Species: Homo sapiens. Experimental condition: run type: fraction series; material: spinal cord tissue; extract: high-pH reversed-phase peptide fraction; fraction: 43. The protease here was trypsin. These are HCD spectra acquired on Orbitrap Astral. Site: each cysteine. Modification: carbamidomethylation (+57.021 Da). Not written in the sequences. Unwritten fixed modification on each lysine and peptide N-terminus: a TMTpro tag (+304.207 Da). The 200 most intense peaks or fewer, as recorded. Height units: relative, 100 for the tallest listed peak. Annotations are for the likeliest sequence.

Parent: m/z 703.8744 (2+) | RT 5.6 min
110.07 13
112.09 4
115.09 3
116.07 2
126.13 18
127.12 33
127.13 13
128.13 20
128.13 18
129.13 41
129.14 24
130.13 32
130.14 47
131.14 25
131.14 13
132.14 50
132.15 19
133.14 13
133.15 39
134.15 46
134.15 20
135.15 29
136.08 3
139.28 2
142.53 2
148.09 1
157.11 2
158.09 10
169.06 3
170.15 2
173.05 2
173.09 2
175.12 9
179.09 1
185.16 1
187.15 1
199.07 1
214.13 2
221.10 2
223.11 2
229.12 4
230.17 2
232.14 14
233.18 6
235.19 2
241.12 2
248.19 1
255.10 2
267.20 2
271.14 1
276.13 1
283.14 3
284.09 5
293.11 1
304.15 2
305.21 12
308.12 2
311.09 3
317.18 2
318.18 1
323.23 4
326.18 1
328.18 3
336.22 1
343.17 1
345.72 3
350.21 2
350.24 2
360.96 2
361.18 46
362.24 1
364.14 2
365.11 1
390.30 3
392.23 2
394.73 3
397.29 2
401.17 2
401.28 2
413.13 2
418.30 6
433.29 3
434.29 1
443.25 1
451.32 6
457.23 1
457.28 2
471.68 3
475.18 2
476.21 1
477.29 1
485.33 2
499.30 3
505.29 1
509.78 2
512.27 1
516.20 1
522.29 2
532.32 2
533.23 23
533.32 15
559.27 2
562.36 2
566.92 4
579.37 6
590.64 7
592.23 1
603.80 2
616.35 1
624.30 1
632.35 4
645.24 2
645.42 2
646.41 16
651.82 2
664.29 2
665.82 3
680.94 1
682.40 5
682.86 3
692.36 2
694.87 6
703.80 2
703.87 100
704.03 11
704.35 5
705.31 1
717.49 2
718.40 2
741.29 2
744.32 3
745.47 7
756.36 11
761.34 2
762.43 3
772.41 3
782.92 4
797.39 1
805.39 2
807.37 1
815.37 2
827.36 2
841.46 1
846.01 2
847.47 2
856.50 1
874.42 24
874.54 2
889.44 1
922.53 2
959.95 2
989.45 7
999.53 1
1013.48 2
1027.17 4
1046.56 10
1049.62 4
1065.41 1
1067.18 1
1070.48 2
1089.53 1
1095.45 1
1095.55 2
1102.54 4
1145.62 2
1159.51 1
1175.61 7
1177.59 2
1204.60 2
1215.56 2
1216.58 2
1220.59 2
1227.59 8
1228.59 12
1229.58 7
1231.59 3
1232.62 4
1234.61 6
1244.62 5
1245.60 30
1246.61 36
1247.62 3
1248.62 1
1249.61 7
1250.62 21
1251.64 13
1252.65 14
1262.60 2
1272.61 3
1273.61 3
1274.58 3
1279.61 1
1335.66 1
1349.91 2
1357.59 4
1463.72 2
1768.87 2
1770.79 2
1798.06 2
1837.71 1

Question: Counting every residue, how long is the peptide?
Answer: Its length is 10 residues.

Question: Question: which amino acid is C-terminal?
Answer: Arginine (R).

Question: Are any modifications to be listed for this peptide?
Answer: None to report.

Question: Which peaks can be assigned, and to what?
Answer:
p++: 703.87
tag reporter: 132.14
tag reporter: 130.14
tag reporter: 134.15
y3: 361.18
tag reporter: 129.13
tag reporter: 133.15
tag reporter: 127.12
tag reporter: 130.13
tag reporter: 135.15
tag reporter: 131.14
y8: 874.42
tag reporter: 129.14
y5: 533.23
tag reporter: 134.15
tag reporter: 128.13
tag reporter: 132.15
tag reporter: 126.13
tag reporter: 128.13
b3: 646.41
b2: 533.32
y2: 232.14
tag reporter: 133.14
tag reporter: 131.14
tag reporter: 127.13
tag ion: 305.21
y1-NH3: 158.09
b7: 1046.56
y1: 175.12
b4: 745.47
b8: 1175.61
y9: 989.45
b1: 418.30
p-H2O++: 694.87
b9: 1232.62
immonium R-NH3: 112.09
y7-NH3: 744.32
a1: 390.30
int. DLV: 328.18
a4: 717.49
y1-H2O: 157.11
y6-NH3: 645.24
y2-H2O: 214.13
y7: 761.34
int. VEGD: 401.17
y5-NH3: 516.20
b5-H2O: 856.50
y3-H2O: 343.17
y4: 476.21

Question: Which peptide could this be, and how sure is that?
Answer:
- IDLVEGDEGR	0.99